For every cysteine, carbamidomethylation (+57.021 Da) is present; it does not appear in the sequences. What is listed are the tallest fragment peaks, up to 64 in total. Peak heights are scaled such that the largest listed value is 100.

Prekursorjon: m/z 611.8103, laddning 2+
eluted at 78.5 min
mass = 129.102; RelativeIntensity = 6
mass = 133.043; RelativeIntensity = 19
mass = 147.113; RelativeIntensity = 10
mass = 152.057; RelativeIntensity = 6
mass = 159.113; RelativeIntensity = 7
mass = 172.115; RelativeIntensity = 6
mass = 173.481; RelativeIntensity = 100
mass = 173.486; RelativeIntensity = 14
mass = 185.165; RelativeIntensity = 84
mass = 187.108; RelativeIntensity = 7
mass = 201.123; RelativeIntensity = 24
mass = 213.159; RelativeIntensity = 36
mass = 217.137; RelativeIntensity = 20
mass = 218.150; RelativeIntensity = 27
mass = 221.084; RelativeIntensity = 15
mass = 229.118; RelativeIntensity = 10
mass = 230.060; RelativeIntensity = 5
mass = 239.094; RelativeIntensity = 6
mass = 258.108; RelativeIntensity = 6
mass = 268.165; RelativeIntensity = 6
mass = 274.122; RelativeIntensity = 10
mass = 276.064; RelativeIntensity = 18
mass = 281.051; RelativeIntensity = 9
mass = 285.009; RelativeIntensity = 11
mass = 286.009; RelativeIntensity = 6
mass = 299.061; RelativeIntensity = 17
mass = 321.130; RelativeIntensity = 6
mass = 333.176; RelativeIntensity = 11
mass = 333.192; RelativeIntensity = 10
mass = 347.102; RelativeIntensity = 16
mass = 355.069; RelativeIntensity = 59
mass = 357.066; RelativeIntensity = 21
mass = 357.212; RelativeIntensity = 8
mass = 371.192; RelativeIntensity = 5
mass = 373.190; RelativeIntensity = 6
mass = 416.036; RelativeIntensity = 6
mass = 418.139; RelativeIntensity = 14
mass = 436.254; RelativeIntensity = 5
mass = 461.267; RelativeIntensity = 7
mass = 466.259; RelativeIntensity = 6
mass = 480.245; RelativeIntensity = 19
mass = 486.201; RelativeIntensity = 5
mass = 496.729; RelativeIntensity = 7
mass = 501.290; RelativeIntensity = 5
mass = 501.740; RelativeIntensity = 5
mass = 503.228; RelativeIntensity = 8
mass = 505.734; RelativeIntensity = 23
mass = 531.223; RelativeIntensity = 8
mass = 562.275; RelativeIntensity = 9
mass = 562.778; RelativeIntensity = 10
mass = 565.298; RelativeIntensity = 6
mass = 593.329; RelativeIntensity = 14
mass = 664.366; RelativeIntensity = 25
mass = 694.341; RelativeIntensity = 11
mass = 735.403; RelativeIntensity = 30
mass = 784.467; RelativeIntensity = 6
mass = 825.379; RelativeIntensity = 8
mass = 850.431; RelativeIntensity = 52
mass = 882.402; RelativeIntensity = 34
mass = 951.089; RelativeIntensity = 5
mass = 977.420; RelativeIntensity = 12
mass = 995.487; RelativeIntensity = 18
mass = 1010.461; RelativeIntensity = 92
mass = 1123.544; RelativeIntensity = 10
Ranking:
1) VLCDAALFDAK 99%
Mods: only the fixed ones | Molecular formula: C54H87N13O17S | Precursor mass error: -0.3 ppm | Bond coverage: 10 of 10 | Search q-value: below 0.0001 | Protein match: Galactose oxidase (CHLRE_16g685500v5, A0A2K3CUS2) | Residues: 217-227 | Taxon: Chlamydomonas reinhardtii | Measured neutral mass: 1221.606 Da | Stretches of unproven order: none
Annotation:
147.11 y_1
218.15 y_2
333.18 y_3
480.25 y_4
593.33 y_5
664.37 y_6
735.40 y_7
850.43 y_8
1010.46 y_9
505.73 y_9²⁺
1123.54 y_10
562.28 y_10²⁺
213.16 b_2
373.19 b_3
129.10 y_1-H2O
201.12 y_2-NH3
496.73 y_9-H2O²⁺
185.17 a_2
258.11 internal DAA
274.12 internal LC
276.06 internal CD
347.10 internal CDA
371.19 internal DAAL
418.14 internal CDAA
133.04 C(cam) immonium
562.78 y_10²⁺ iso1

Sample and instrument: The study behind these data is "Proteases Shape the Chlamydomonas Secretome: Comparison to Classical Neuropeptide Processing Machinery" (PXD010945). Source species: Chlamydomonas reinhardtii. The sample: material: soluble secretome of mating gametes; extract: SDS-PAGE gel slice, tryptic digest. The proteins had been digested by trypsin. The spectra come from Orbitrap Fusion, and fragmentation was by HCD.